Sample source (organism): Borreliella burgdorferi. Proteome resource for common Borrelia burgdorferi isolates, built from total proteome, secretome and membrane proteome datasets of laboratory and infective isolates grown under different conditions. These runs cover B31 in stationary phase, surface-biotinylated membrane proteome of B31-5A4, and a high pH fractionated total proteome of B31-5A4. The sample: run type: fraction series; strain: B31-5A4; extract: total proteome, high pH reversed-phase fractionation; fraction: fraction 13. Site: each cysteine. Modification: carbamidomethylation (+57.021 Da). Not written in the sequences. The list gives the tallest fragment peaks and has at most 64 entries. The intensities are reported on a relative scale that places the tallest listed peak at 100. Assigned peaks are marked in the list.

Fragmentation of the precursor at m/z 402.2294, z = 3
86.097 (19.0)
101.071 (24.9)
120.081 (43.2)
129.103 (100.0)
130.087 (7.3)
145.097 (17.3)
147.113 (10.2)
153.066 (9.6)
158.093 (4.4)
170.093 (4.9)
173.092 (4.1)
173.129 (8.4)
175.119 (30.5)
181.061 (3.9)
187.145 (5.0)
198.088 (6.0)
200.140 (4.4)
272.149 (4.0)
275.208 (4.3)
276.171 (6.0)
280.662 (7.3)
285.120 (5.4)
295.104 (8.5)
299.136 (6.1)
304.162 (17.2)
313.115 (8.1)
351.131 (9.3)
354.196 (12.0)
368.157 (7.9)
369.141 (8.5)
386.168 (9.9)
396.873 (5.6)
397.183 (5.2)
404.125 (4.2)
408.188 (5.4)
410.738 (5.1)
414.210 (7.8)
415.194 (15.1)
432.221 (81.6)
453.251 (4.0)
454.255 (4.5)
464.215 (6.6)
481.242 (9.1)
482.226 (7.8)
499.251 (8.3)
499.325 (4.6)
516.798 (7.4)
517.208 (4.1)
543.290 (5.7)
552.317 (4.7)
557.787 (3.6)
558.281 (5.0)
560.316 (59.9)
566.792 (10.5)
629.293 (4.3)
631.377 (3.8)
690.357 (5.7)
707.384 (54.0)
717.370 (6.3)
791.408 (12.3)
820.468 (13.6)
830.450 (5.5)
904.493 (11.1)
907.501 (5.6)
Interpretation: none found